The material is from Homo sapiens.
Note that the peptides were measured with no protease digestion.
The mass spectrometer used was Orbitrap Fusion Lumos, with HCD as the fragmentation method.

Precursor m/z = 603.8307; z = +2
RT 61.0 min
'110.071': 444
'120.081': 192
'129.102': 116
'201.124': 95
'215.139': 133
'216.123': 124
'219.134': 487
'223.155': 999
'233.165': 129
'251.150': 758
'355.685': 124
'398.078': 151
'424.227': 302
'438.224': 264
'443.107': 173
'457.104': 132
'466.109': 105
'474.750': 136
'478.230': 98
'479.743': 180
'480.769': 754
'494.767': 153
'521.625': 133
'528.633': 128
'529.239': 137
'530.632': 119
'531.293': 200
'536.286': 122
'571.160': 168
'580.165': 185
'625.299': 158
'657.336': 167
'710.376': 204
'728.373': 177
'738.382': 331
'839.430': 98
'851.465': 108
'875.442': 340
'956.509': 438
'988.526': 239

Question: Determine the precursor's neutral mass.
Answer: 1205.647 Da [(m/z − 1.00728) × 2].

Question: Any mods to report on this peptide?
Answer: Negative.

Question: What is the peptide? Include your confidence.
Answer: HIYDKAFITV
Estimated confidence: high, 99%

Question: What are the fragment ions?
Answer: 219.13: y2; 956.51: y8; 251.15: b2; 529.24: b4; 657.34: b5; 728.37: b6; 875.44: b7; 438.22: b7++; 988.53: b8; 494.77: b8++; 201.12: y2-H2O; 355.69: b6-H2O++; 536.29: b9-H2O++; 223.16: a2; 215.14: internal IT; 478.23: internal YDKA; 110.07: immonium H; 120.08: immonium F

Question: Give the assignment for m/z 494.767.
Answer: m/z 494.767 is assigned as b8++, that is, the first 8 residues (HIYDKAFI), charge 2+.